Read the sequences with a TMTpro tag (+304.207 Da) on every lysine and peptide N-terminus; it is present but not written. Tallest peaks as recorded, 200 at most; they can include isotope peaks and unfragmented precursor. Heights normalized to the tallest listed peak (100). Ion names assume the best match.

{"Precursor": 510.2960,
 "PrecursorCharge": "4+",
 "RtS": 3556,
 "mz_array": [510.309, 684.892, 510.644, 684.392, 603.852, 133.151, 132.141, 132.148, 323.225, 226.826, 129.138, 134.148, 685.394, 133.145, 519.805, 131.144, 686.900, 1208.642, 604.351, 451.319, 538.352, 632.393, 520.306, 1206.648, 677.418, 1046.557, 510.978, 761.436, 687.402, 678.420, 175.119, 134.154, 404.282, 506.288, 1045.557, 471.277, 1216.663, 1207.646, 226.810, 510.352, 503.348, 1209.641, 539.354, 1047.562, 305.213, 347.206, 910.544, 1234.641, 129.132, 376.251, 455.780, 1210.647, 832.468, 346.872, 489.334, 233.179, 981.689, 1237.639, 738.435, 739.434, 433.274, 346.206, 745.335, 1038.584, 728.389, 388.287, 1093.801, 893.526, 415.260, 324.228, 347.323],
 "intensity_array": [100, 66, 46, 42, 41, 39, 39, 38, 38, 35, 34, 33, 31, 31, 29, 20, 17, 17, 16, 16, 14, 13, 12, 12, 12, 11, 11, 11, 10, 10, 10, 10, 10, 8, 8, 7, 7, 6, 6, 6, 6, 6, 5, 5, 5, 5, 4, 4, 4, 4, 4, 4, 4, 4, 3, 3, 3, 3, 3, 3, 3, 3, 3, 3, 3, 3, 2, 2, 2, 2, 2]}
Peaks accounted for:
m/z 175.119: y_1 +R
m/z 471.277: y_8^2+
m/z 519.805: y_9^2+ +P
m/z 346.872: y_9^3+
m/z 603.852: y_11^2+ +PA
m/z 404.282: b_1 +V
m/z 503.348: b_2 +V
m/z 632.393: b_3 +E
m/z 761.436: b_4 +E
m/z 832.468: b_5 +A
m/z 305.213: intact tag
m/z 129.132: reporter
m/z 129.138: reporter
m/z 131.144: reporter
m/z 132.141: reporter
m/z 132.148: reporter
m/z 133.145: reporter
m/z 133.151: reporter
m/z 134.148: reporter
m/z 134.154: reporter
m/z 520.306: y_9^2+ 13C
m/z 604.351: y_11^2+ 13C
Proposed sequence: VVEEAPAPGITPELRR (prob. 99%)
Mods: only the fixed ones | Elemental formula: C84[13C]7H153N23[15N]2O27 | Theoretical neutral mass: 2037.1543 Da | Mass error: +0.3 ppm | Share of listed intensity explained: 40% | Bond coverage: 8 of 15 | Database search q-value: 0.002 | Measured neutral mass: 2037.155 Da | Order not fixed by the main ion series: P6-A7, G9-R15

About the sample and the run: Proteins were subjected to digestion with trypsin. Instrument = Orbitrap Fusion Lumos.